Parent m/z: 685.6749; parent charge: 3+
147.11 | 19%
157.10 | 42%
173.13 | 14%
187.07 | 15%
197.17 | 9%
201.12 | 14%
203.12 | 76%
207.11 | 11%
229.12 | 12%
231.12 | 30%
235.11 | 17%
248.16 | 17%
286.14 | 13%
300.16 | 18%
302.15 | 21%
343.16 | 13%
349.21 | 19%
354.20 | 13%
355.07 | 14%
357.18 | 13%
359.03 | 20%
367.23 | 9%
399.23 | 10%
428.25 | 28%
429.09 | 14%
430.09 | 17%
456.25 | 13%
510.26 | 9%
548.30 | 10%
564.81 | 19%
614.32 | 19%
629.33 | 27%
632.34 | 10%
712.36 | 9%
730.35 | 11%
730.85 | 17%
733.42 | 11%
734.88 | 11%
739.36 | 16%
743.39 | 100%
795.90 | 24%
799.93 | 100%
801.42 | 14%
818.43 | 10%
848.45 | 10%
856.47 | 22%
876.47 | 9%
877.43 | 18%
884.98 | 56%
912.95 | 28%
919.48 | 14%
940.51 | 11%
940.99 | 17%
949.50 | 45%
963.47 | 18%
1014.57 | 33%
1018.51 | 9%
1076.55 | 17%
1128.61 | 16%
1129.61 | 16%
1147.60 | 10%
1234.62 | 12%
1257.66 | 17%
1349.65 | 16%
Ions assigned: 147.11 (y1+); 733.42 (y6+); 848.45 (y7+); 963.47 (y8+); 1076.55 (y9+); 1147.60 (y10+); 1234.62 (y11+); 1349.65 (y12+); 739.36 (y13++); 795.90 (y14++); 877.43 (y15++); 912.95 (y16++); 231.12 (b2+); 302.15 (b3+); 730.35 (y13-H2O++); 730.85 (y13-NH3++); 203.12 (a2+); 300.16 (int(ALD)); 357.18 (int(LQD))
Best match: MVAYLQDSALDDERLTSK
Match confidence: 99%
PTMs: none | Molecular formula: C87H143N23O32S | Precursor error: +1.9 ppm | Share of listed intensity explained: 29% | Source protein: GRB10-interacting GYF protein 2 (Gigyf2, Q6Y7W8) | Location: 499-516 | Measured neutral mass: 2054.003 Da | Order not shown by the fragments: M1-V2, E13-S17
Apparently also in the isolation window: GVEGLIDIENPNRVAQTTK, 3+, precursor 685.37. Ions: 157.10 (b2+); 248.16 (y2+); 286.14 (b3+); 343.16 (b4+); 349.21 (y3+); 456.25 (b5+); 548.30 (y5+); 1014.57 (y9+); 1128.61 (y10+); 1257.66 (y11+)

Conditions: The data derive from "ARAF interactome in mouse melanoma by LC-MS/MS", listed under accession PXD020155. The sample was sourced from Mus musculus. Conditions of this sample: strain: NRAS-mutated mouse melanoma cells; material: cultured melanoma cells; medium: HAM F-12 with 10% fetal bovine serum; extract: anti-ARAF immunoprecipitation, on-bead tryptic digest. Digestion enzyme: trypsin. Fragmentation by HCD; spectra measured on Q Exactive HF-X.